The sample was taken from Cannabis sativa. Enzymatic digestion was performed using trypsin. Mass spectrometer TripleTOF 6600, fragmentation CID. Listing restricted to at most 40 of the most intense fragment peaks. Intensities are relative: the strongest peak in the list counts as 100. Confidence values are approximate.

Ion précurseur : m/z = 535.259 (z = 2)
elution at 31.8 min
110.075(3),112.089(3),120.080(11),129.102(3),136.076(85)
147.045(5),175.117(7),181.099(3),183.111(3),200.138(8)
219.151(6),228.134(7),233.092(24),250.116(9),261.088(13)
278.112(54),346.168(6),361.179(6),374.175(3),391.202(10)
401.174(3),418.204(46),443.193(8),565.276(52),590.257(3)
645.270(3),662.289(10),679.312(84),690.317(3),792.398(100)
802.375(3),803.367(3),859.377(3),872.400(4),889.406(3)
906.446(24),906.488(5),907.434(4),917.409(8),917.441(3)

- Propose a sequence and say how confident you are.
  * YNLNFGGER (0.99)

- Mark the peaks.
  792.398 y7+
136.076 imm(Y)
679.312 y6+
278.112 b2+
565.276 y5+
418.204 y4+
906.446 y8+
261.088 b2-NH3+
120.080 imm(F)
662.289 y6-NH3+
391.202 b3+
250.116 a2+
200.138 internal NL-CO
228.134 internal NL
175.117 y1+
361.179 y3+
889.406 y8-NH3+
374.175 b3-NH3+
401.174 y4-NH3+

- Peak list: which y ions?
  y1, y3, y4, y5, y6, y7 and y8.